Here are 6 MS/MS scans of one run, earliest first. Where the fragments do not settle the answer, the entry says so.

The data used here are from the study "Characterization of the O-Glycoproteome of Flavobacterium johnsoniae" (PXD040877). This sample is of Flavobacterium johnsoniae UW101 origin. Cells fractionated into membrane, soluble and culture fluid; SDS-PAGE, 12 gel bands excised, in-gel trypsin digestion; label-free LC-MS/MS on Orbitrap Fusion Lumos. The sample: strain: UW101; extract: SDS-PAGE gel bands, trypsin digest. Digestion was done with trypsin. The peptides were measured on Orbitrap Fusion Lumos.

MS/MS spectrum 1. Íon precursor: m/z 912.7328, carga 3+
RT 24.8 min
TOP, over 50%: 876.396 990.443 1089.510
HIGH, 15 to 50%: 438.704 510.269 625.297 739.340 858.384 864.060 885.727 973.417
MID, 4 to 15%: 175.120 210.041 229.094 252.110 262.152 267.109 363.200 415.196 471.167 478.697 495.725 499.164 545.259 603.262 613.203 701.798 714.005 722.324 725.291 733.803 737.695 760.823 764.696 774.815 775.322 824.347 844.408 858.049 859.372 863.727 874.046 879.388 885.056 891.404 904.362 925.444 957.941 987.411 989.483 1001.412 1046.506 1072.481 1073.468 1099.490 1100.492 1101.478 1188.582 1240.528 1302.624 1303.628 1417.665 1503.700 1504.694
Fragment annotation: 175.12 (y1) | 229.09 (int. NN) | 252.11 (int. HN) | 262.15 (y2) | 267.11 (int. EH) | 363.20 (y3) | 415.20 (int. VSNN) | 438.70 (y7^2) | 495.73 (y8^2) | 510.27 (y4) | 545.26 (y9^2) | 625.30 (y5) | 739.34 (y6) | 764.70 (y19^3) | 774.82 (b12^2) | 775.32 (b12^2 M+1) | 824.35 (b6) | 858.38 (y7-H2O) | 859.37 (y7-NH3) | 876.40 (y7) | 891.40 (p-CH4SO^3) | 973.42 (y8-NH3) | 987.41 (b7) | 990.44 (y8) | 1072.48 (y9-NH3) | 1089.51 (y9) | 1188.58 (y10) | 1302.62 (y11) | 1303.63 (y11 M+1) | 1503.70 (y13) | 1504.69 (y13 M+1)
Best hit: (+26)-C(cam)EEHNKYM(ox)VSNNVVNHNDFTSR (prob. 75%)

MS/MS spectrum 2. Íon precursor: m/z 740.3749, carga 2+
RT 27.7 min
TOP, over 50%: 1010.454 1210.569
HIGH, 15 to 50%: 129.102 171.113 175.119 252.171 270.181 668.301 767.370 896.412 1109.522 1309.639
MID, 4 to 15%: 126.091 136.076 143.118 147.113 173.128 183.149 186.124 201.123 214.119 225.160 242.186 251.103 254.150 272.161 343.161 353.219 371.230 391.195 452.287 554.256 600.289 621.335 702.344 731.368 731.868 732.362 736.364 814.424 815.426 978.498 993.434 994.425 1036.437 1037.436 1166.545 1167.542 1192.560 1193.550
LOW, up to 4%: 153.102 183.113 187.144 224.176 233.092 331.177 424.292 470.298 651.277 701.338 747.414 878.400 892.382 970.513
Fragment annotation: 136.08 (imm Y) | 143.12 (a1) | 171.11 (b1) | 173.13 (int. VT-CO) | 175.12 (y1) | 183.11 (int. VT-H2O) | 186.12 (int. VN-CO) | 201.12 (int. VT) | 214.12 (int. VN) | 242.19 (a2) | 252.17 (b2-H2O) | 270.18 (b2) | 343.16 (int. VNE) | 353.22 (b3-H2O) | 371.23 (b3) | 391.20 (y3) | 452.29 (b4-H2O) | 470.30 (b4) | 554.26 (y4) | 651.28 (y5-NH3) | 668.30 (y5) | 731.37 (p-H2O^2) | 731.87 (p-NH3^2) | 767.37 (y6) | 878.40 (y7-H2O) | 896.41 (y7) | 993.43 (y8-NH3) | 1010.45 (y8) | 1109.52 (y9) | 1192.56 (y10-H2O) | 1193.55 (y10-NH3) | 1210.57 (y10) | 1309.64 (y11)
Best hit: (ac)-KVTVNEVNYTDR (prob. 85%)

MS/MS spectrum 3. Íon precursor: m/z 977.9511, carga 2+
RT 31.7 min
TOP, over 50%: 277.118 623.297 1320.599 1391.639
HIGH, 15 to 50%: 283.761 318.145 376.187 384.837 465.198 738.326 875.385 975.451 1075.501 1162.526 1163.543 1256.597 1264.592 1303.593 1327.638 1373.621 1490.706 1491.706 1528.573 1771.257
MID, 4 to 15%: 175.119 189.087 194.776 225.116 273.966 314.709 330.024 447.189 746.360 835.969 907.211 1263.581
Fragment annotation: 175.12 (y1) | 189.09 (b2) | 277.12 (int. FE) | 318.15 (b3-H2O) | 376.19 (int. FEV) | 447.19 (b4-H2O) | 465.20 (b4) | 623.30 (y4) | 738.33 (y5) | 875.39 (y6) | 1075.50 (y8) | 1162.53 (y9) | 1263.58 (y10) | 1264.59 (y10 M+1) | 1320.60 (y11) | 1373.62 (y12-H2O) | 1391.64 (y12) | 1490.71 (y13) | 1491.71 (y13 M+1)
Best hit: STFEVAGTSTVHDW(diox)VMR (prob. 50%); else STFEVAGTSTVHDWVM(diox)R (prob. 35%)
The peaks do not settle the modification site.

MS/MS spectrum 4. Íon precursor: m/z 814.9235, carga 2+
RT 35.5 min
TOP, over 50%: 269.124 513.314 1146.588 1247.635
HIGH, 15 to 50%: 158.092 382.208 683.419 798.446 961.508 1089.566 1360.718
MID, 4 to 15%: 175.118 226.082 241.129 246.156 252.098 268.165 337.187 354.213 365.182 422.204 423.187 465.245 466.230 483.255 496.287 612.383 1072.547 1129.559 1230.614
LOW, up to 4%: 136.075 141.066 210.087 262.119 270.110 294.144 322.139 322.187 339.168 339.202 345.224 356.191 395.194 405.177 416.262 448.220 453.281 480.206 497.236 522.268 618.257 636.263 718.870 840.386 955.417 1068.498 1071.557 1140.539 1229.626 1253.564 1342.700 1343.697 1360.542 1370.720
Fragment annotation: 136.08 (imm Y) | 141.07 (b1) | 158.09 (y1-NH3) | 175.12 (y1) | 241.13 (a2) | 246.16 (y2) | 252.10 (b2-NH3) | 268.17 (int. AVP) | 269.12 (b2) | 339.20 (int. AVPA) | 345.22 (y3) | 354.21 (a3) | 365.18 (b3-NH3) | 382.21 (b3) | 416.26 (y4) | 465.25 (b4-H2O) | 466.23 (b4-NH3) | 483.26 (b4) | 496.29 (y5-NH3) | 513.31 (y5) | 522.27 (b5-H2O) | 612.38 (y6) | 683.42 (y7) | 798.45 (y8) | 961.51 (y9) | 1071.56 (y10-H2O) | 1072.55 (y10-NH3) | 1089.57 (y10) | 1129.56 (y11-NH3) | 1146.59 (y11) | 1229.63 (y12-H2O) | 1230.61 (y12-NH3) | 1247.64 (y12) | 1342.70 (y13-H2O) | 1343.70 (y13-NH3) | 1360.72 (y13)
Best hit: (+26)-NQLTGQYDAVPAVAR (prob. 80%)

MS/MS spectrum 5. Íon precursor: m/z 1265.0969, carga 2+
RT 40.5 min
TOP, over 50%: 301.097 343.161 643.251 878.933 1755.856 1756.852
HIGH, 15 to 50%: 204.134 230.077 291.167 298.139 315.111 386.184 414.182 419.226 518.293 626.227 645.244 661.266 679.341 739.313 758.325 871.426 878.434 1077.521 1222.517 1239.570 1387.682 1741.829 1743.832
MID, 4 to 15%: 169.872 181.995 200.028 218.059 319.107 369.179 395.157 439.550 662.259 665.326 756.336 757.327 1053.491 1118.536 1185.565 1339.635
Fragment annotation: 204.13 (y2) | 218.06 (int. C(cam)G) | 230.08 (b2) | 291.17 (y3) | 301.10 (int. C(cam)GT-H2O) | 319.11 (int. C(cam)GT) | 343.16 (b3) | 369.18 (int. PPSS) | 419.23 (y5) | 518.29 (y6) | 643.25 (b6-H2O) | 661.27 (b6) | 756.34 (b7-H2O) | 757.33 (b7-NH3) | 878.43 (y17^2) | 1077.52 (y10) | 1239.57 (b12) | 1387.68 (y13) | 1755.86 (y17) | 1756.85 (y17 M+1)
Best hit: DNIC(cam)GTIPPSSPNVTE(me)EWVGASGK (prob. 20%); else DNIC(cam)GTIPPSSPNVTEE(me)WVGASGK (prob. 20%)
The peaks do not settle the modification site.

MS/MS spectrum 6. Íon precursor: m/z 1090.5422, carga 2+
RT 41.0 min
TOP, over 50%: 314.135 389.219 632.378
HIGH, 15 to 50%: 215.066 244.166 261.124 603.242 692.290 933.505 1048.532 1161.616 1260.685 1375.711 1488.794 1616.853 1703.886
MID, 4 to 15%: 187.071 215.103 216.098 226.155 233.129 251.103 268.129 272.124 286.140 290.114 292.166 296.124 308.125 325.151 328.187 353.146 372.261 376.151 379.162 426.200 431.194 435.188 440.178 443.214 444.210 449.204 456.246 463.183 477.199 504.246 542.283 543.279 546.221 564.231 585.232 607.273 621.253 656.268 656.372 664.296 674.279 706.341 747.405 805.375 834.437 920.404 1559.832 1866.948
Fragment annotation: 187.07 (a2) | 215.07 (b2) | 215.10 (int. DV) | 216.10 (int. SGA) | 226.16 (y2-H2O) | 233.13 (int. PY-CO) | 244.17 (y2) | 251.10 (int. YS) | 261.12 (int. PY) | 286.14 (a3) | 290.11 (int. YSG-H2O) | 292.17 (int. YK) | 296.12 (b3-H2O) | 308.13 (int. YSG) | 314.14 (b3) | 328.19 (int. IDV) | 372.26 (y3) | 376.15 (int. DPY) | 379.16 (int. YSGA) | 389.22 (int. PYK) | 443.21 (int. DVID) | 449.20 (a4) | 463.18 (int. SDPY) | 477.20 (b4) | 504.25 (int. DPYK) | 546.22 (b5-H2O) | 564.23 (b5) | 603.24 (b6-H2O) | 621.25 (b6) | 632.38 (y5) | 664.30 (a7) | 674.28 (b7-H2O) | 692.29 (b7) | 747.41 (y6) | 805.38 (b8) | 834.44 (y7) | 920.40 (b9) | 933.51 (y8) | 1048.53 (y9) | 1161.62 (y10) | 1260.69 (y11) | 1375.71 (y12) | 1488.79 (y13) | 1559.83 (y14) | 1616.85 (y15) | 1703.89 (y16) | 1866.95 (y17)
Best hit: (ac)-GDVYSGAIDVIDVSDPYKPK (prob. 85%)